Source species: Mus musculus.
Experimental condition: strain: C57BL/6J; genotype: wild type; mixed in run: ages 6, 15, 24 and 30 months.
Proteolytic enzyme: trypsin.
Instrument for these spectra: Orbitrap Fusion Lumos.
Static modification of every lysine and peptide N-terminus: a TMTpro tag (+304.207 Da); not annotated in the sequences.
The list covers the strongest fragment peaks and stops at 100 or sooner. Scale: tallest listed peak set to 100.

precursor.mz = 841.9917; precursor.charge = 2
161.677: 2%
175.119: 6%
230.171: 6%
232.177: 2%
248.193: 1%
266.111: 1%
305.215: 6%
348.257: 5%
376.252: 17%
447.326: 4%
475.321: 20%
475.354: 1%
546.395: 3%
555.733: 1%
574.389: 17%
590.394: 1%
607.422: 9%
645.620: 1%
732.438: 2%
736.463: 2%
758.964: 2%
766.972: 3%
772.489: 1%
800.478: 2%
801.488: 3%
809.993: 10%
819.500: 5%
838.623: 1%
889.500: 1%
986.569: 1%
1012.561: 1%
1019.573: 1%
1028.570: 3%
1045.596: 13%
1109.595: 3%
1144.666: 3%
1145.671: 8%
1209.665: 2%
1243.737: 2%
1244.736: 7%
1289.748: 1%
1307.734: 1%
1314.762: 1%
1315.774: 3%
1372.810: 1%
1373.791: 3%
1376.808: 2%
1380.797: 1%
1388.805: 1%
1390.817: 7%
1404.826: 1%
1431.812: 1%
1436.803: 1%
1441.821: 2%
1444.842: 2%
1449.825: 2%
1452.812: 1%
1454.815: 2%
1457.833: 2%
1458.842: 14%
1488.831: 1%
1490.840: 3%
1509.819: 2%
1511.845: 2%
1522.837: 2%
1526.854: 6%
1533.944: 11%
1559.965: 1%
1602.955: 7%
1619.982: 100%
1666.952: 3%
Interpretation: AVVPEM(+15.99)EKR (prob. 99%)
PTMs: oxidation on M6
Calculated mass: 1681.9682 Da
Precursor error: +0.4 ppm
Backbone bonds with an ion: 7 of 8
Species: Mus musculus
Marked peaks:
* 475.321 = b2
* 376.252 = b1
* 574.389 = b3
* 1045.596 = y6-CH4SO
* 809.993 = prec-CH4SO^2+
* 607.422 = y2
* 305.215 = intact tag
* 175.119 = y1
* 348.257 = a1
* 819.500 = y4-CH4SO
* 447.326 = a2
* 546.395 = a3
* 1144.666 = y7-CH4SO
* 1109.595 = y6
* 1243.737 = y8-CH4SO
* 736.463 = y3
* 800.478 = b5
* 1012.561 = b7-CH4SO
* 1307.734 = y8
* 772.489 = a5
* 590.394 = y2-NH3